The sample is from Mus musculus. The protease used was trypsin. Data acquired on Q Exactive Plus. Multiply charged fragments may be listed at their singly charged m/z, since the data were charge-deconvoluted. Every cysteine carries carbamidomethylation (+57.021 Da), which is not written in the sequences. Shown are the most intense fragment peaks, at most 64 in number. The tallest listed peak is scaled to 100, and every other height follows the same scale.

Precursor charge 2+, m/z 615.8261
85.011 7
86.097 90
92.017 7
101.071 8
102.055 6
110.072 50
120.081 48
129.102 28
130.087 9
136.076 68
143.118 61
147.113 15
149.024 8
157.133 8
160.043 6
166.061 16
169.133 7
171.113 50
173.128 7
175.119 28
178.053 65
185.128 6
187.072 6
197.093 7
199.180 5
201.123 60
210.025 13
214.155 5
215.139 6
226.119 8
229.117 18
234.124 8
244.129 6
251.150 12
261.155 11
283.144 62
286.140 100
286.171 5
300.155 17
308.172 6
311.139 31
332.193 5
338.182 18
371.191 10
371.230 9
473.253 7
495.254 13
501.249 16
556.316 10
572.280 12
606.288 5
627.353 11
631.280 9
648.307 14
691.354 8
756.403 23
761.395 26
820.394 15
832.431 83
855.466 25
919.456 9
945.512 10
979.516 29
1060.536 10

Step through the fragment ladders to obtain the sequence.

With a charge of 2+, the precursor at m/z 615.8261 amounts to 1229.638 Da as a neutral molecule.

y series from the C-terminal end, starting value H2O + H+ (19.018):
y1 147.113: +128.095 = K
y2 261.155: +114.042 = N
y3 332.193: +71.038 = A
y4 495.254: +163.061 = Y
y5 648.307: +153.053 = H(+15.99)
y6 761.395: +113.088 = L/I
y7 832.431: +71.036 = A
y8 945.512: +113.081 = L/I
y9 1060.536: +115.024 = D
From the final y ion to the full peptide (MH+): 170.11 = a gap that fits A + V, or G + L/I (order open)

b series, read from the N-terminus, starting from a proton (1.007):
b2 171.113: +170.106 = a gap that fits A + V, or G + L/I (order open)
b3 286.140: +115.027 = D

So far the sequence reads (170.106 Da)DLALH(ox)YANK, with masses in place of the unread parts. L stands for leucine or isoleucine, which have the same mass.

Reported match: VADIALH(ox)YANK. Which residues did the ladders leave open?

170.106: VA, 170.106 by calculation
Calculated mass 1229.640 Da; observed 1229.638 Da.

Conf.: strong, 90%
Assignments:
147.113: y_1
261.155: y_2
332.193: y_3
495.254: y_4
648.307: y_5
761.395: y_6
832.431: y_7
945.512: y_8
473.253: y_8++
1060.536: y_9
171.113: b_2
286.140: b_3
129.102: y_1-H2O
130.087: y_1-NH3
244.129: y_2-NH3
631.280: y_5-NH3
143.118: a_2
157.133: internal IA-CO
185.128: internal IA
187.072: internal AD
201.123: internal DI-CO
229.117: internal DI
300.155: internal ADI
338.182: internal ALH(ox)
371.191: internal ADIA
86.097: imm. L/I
110.072: imm. H
136.076: imm. Y